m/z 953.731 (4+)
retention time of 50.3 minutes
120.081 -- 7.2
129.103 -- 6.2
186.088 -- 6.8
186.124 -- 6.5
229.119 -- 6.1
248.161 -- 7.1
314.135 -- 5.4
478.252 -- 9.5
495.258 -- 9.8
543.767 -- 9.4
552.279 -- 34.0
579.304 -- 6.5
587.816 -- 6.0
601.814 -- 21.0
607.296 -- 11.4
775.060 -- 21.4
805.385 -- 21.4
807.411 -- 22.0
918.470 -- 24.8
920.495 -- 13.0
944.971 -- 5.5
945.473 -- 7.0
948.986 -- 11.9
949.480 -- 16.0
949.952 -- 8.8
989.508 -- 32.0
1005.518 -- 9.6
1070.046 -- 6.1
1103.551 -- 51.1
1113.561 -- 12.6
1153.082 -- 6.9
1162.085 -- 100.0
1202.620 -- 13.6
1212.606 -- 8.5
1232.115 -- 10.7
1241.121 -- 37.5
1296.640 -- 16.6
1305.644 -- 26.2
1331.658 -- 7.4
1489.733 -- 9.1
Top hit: SGFERLDIANVEGTPSEIFNDTEKELLSIETETK
P(correct): 0.99
Calculated monoisotopic mass: 3810.8687 Da
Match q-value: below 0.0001
Residues whose order the peaks leave open: S1-D7, F19-L26, S28-I29, T31-E32, T33-K34
Matched peaks: {"y20++": 1162.085, "b10": 1103.551, "y22++": 1241.121, "b10++": 552.279, "b9": 989.508, "y23++": 1305.644, "b8": 918.470, "y7": 807.411, "y20+++": 775.060, "b7": 805.385, "b11++": 601.814, "y23-H2O++": 1296.640, "y16++ iso1": 949.480, "b11": 1202.620, "y8": 920.495, "y19++": 1113.561, "y16++": 948.986, "y5": 607.296, "y22-H2O++": 1232.115, "b9++": 495.258, "y17++": 1005.518, "y4": 478.252, "b10-NH3++": 543.767, "b14": 1489.733, "y21++": 1212.606, "b12": 1331.658, "immonium F": 120.081, "y2": 248.161, "y20-H2O++": 1153.082, "internal AN": 186.088, "y1-H2O": 129.103, "internal LD": 229.119, "y18++": 1070.046, "internal PSE": 314.135}

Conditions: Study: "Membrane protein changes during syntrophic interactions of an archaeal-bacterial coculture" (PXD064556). Species listed for the study: Nitratidesulfovibrio vulgaris str. Hildenborough and Methanococcus maripaludis S2. Experimental condition: treatment: monoculture; material: whole cells; medium: CCMA medium, anaerobic, 37 °C; time: stationary phase. Cleaved with trypsin. Spectra were recorded on Orbitrap Exploris 480 using HCD fragmentation.